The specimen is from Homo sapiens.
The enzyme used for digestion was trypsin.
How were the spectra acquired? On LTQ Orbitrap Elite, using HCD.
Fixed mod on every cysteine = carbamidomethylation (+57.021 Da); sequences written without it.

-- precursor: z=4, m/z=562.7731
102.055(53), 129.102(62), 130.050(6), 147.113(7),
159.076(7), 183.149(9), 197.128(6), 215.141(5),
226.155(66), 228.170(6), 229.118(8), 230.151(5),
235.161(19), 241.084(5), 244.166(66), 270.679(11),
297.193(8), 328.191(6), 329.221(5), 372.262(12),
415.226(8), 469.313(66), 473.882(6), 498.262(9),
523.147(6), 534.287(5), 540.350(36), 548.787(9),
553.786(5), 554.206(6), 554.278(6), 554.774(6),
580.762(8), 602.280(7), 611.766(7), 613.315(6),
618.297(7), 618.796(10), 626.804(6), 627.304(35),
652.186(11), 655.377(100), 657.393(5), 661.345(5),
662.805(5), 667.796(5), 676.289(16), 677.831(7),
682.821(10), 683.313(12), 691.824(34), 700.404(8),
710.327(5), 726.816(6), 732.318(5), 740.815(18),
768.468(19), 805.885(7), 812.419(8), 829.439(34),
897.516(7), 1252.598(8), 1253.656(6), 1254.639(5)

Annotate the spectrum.
147.113 y1 +K | 244.166 y2 +P | 372.262 y3 +K | 469.313 y4 +P | 235.161 y4^2 | 540.350 y5 +A | 270.679 y5^2 | 655.377 y6 +D | 328.191 y6^2 | 768.468 y7 +I | 897.516 y8 +E | 710.327 y12^2 | 473.882 y12^3 | 228.170 b2 +KV | 329.221 b3 +T | 700.404 b6 +KNE | 829.439 b7 +E | 415.226 b7^2 | 611.766 b10^2 +PS[Phospho]E | 676.289 b11^2 +E | 740.815 b12^2 +E | 129.102 y1-H2O | 226.155 y2-H2O | 661.345 y12-H3PO4^2 | 812.419 b7-NH3 | 498.262 b9-H3PO4^2 | 627.304 b11-H3PO4^2 | 691.824 b12-H3PO4^2 | 805.885 b14-H3PO4^2 | 229.118 internal ID | 230.151 internal TK | 297.193 internal APK | 523.147 internal EEPS[Phospho] | 652.186 internal PS[Phospho]EEE | 102.055 E immonium

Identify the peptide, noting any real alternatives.
KVTKNEEPS[Phospho]EEEIDAPKPK, 99%

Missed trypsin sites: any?
Total missed: 2 (after K1 and K4).

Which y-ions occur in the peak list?
y1, y2, y3, y4, y5, y6, y7, y8 and y12.